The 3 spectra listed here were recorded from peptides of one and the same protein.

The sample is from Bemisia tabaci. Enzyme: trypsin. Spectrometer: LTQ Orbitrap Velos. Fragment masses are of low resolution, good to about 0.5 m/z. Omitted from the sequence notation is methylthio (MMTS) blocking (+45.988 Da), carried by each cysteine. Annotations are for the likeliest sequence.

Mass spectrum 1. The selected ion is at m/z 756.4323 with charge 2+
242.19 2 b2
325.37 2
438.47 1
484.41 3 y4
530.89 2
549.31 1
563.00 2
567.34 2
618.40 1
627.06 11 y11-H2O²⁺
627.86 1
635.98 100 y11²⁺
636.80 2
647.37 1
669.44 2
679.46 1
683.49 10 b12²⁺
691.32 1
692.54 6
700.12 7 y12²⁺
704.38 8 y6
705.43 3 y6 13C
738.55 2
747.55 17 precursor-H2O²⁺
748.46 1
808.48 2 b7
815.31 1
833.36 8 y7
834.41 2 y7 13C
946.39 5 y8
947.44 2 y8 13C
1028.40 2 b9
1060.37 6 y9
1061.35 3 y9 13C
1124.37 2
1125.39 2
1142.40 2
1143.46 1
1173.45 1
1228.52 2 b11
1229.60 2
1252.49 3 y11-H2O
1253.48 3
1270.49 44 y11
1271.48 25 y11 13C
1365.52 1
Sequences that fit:
- IKPLNLEGYSIHK (0.99)

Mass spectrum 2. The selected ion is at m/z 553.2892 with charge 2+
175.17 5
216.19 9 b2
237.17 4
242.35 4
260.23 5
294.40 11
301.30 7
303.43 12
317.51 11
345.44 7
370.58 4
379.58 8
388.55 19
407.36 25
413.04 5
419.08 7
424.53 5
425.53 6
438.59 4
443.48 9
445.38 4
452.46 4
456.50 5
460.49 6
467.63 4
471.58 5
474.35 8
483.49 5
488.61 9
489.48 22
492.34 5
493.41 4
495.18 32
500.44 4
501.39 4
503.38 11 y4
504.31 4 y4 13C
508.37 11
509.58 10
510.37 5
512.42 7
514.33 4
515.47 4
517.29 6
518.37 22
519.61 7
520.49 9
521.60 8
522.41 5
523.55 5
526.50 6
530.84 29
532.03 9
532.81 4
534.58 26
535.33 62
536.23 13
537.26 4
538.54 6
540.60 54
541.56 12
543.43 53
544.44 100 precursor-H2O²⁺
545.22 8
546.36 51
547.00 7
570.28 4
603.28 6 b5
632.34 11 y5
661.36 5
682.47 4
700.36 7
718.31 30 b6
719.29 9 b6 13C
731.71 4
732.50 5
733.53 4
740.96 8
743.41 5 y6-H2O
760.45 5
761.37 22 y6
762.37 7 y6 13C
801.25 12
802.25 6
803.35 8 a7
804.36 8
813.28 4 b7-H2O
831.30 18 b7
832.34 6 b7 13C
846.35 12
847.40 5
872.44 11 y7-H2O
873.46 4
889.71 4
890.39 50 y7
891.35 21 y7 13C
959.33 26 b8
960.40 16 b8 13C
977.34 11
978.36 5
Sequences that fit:
- SKEEEDLKK (0.99)

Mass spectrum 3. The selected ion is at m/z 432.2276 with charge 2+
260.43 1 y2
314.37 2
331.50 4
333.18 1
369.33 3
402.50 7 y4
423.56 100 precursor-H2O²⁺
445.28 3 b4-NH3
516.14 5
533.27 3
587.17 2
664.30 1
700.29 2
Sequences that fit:
- QAMMAALK (0.99)

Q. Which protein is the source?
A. Troponin T (BEMITA_LOCUS5812, A0A9P0C9B1).

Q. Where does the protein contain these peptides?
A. SKEEEDLKK (44-52), QAMMAALK (109-116), IKPLNLEGYSIHK (164-176).

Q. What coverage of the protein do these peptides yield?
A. The peptides cover 30 of the 366 residues, i.e. 8%.